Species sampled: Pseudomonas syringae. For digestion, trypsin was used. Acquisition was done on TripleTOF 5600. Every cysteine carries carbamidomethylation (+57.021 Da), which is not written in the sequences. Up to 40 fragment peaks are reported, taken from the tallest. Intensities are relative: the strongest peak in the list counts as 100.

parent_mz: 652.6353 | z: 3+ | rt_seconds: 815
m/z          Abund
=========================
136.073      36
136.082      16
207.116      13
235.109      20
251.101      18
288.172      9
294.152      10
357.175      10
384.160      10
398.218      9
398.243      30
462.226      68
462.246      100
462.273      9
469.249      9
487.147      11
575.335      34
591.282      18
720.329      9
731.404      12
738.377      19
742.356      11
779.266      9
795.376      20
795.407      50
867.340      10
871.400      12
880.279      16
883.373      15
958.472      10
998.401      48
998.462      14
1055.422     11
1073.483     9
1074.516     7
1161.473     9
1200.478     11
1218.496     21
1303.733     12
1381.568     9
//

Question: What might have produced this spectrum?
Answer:
  SFVQEEYDYGYIPAM[+15.9949]K [0.99]

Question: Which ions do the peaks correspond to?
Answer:
y2: 294.152
y4: 462.246
y6: 738.377
y7: 795.407
y8: 958.472
y9: 1073.483
b2: 235.109
b4: 462.226
b5: 591.282
b6: 720.329
b7: 883.373
b8: 998.401
b9: 1161.473
b10: 1218.496
b11: 1381.568
y4-CH4SO: 398.243
y7-CH4SO: 731.404
b10-H2O: 1200.478
a2: 207.116
int. VQE: 357.175
imm Y: 136.073

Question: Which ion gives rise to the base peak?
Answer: m/z 462.246: y4, the last 4 residues (PAMK), charge 1+.